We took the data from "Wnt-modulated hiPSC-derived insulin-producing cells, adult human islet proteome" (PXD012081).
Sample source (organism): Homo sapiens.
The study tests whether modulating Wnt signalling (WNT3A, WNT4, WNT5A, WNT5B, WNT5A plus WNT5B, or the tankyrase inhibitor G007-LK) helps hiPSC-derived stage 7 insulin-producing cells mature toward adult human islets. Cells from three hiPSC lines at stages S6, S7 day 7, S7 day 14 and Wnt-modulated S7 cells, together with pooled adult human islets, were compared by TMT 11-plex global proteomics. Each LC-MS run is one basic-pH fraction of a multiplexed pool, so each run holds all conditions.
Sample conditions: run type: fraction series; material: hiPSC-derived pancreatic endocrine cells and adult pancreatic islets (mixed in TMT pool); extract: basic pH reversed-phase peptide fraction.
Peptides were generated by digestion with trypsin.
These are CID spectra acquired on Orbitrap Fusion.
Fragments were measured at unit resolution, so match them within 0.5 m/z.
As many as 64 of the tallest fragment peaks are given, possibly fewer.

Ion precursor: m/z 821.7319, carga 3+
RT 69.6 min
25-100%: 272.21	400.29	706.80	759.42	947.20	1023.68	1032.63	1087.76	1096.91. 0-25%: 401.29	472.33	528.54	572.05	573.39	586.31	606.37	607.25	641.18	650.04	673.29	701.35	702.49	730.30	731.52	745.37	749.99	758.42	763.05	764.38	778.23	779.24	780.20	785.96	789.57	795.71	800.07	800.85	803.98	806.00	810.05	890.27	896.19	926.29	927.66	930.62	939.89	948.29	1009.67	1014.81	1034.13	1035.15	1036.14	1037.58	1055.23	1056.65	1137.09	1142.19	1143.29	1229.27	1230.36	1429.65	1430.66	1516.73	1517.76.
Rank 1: [TMT6plex]-ELTQGPAESSSLSGC[Carbamidomethyl]GSWQPR
Match confidence: almost certain
Other candidates: none
Monoisotopic mass: 2462.1699 Da
Error: +1.6 ppm
Cleavages seen: 13 of 20
From protein: Folliculin (FLCN, Q8NFG4)
Location: 321-341
Organism: Homo sapiens
Order not shown by the fragments: E1-L2, P6-A7, E8-L12, P20-R21
Fragment annotation: y2 272.21, y3 400.29, y3 isotope 401.29, b2 472.33, b3 573.39, y4 586.31, b10-H2O(2+) 606.37, b11-H2O(2+) 650.04, y5 673.29, b4 701.35, b4 isotope 702.49, b12-H2O(2+) 706.80, y6 730.30, b13-H2O(2+) 749.99, b5 758.42, y15-H2O(2+) 795.71, y7 890.27, b16(2+) 896.19, b7 926.29, b17-H2O(2+) 930.62, b17(2+) 939.89, y8 947.20, y8 isotope 948.29, b18-H2O(2+) 1023.68, b18(2+) 1032.63, b8-H2O 1037.58, b19(2+) 1096.91, b12 1429.65, b12 isotope 1430.66, b13 1516.73